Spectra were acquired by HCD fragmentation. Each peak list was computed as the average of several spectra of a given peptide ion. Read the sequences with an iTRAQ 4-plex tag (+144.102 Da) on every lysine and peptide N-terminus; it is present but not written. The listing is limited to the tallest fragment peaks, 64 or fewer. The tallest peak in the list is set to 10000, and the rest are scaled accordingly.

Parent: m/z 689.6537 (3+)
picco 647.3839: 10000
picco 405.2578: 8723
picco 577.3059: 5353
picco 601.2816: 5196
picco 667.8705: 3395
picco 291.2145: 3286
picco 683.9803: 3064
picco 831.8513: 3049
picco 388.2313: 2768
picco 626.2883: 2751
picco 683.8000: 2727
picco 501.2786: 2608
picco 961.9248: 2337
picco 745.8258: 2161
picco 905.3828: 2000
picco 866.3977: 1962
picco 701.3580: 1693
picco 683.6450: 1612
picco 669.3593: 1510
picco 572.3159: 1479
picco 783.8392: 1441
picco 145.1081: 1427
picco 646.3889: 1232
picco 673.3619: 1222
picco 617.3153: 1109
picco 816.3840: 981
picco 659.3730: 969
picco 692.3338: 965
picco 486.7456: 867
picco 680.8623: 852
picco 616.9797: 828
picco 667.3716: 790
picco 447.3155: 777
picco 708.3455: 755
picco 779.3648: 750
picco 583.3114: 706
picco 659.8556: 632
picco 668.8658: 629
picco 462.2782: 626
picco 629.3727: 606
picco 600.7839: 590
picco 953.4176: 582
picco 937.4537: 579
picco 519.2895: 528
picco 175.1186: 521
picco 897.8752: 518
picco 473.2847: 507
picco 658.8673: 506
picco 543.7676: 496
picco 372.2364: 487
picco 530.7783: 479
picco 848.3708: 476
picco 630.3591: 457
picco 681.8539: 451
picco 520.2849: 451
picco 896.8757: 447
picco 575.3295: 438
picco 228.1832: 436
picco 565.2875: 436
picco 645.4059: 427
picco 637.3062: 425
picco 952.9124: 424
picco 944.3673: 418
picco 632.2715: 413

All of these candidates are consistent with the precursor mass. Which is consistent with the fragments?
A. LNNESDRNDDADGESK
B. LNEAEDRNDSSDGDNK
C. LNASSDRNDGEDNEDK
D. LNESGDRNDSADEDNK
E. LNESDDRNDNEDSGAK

B
The matched b and y ions number 4 for A, 21 for B, 5 for C, 9 for D and 6 for E.

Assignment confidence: 99%
Peak labels: 145.1081 [tag ion]; 291.2145 [y1]; 372.2364 [b2]; 388.2313 [y2-NH3]; 405.2578 [y2]; 473.2847 [a3]; 486.7456 [b7^2]; 501.2786 [b3]; 520.2849 [y3]; 543.7676 [b8^2]; 572.3159 [b4]; 577.3059 [y4]; 601.2816 [b9^2]; 626.2883 [y10^2]; 673.3619 [a5]; 683.6450 [prec-H2O^3]; 683.8000 [y11^2]; 683.9803 [prec-NH3^3]; 692.3338 [y5]; 701.3580 [b5]; 745.8258 [b12^2]; 779.3648 [y6]; 783.8392 [y13^2]; 816.3840 [b6]; 831.8513 [b14^2]; 866.3977 [y7]; 896.8757 [y15-NH3^2]; 905.3828 [y15^2]